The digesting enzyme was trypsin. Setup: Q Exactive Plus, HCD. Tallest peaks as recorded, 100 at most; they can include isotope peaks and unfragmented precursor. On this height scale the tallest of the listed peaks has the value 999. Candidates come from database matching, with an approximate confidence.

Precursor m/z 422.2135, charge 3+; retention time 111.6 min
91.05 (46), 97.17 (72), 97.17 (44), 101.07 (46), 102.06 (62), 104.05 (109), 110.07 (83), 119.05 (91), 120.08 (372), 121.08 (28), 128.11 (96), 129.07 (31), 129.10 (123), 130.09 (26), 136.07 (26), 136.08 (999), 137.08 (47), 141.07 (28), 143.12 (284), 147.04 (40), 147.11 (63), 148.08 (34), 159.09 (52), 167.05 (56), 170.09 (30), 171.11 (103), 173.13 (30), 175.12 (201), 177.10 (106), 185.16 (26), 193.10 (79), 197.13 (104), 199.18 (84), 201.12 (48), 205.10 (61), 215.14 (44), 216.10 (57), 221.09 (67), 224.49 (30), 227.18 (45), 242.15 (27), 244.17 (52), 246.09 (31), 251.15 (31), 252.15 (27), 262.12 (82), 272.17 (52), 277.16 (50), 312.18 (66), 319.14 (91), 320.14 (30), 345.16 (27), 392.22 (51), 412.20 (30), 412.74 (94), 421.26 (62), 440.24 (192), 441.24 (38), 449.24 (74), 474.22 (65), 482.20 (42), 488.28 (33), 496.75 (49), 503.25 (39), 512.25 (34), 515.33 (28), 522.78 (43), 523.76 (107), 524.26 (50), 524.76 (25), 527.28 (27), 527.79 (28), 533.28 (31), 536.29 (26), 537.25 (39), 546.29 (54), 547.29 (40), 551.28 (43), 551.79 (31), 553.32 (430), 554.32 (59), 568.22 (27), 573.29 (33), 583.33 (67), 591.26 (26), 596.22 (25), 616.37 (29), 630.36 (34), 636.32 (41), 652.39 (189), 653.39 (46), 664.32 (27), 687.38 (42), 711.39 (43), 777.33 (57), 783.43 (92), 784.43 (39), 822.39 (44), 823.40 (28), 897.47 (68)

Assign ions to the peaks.
| m/z | ion |
|---|---|
| 101.07 | Q immonium |
| 104.05 | M immonium |
| 110.07 | H immonium |
| 120.08 | F immonium |
| 121.08 | F immonium isotope |
| 136.08 | Y immonium |
| 137.08 | Y immonium isotope |
| 175.12 | y1 |
| 177.10 | internal-GF-CO |
| 193.10 | a2 |
| 205.10 | internal-GF |
| 221.09 | b2 |
| 242.15 | internal-IQ |
| 246.09 | internal-NM |
| 262.12 | internal-FN |
| 277.16 | y4++ |
| 312.18 | y2 |
| 319.14 | internal-GFN |
| 320.14 | internal-GFN isotope |
| 345.16 | internal-NMV |
| 392.22 | y6++ |
| 440.24 | y3 |
| 441.24 | y3 isotope |
| 449.24 | y7++ |
| 482.20 | b4 |
| 522.78 | y8++ |
| 536.29 | y4-NH3 |
| 537.25 | b9-NH3++ |
| 551.28 | y9++ |
| 551.79 | y9++ isotope |
| 553.32 | y4 |
| 554.32 | y4 isotope |
| 596.22 | b5-NH3 |
| 652.39 | y5 |
| 653.39 | y5 isotope |
| 783.43 | y6 |
| 784.43 | y6 isotope |
| 897.47 | y7 |

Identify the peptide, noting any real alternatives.
YGFNMVIQHR
How sure: 0.99

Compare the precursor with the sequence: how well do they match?
Using the theoretical m/z of 422.2134, one obtains an error of +0.3 ppm.

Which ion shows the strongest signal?
At m/z 136.08: Y immonium, corresponding to the immonium ion of tyrosine.

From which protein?
Formin-like protein (Frl, Q9VUC6), residues 332 to 341.

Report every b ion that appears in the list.
b2 and b4.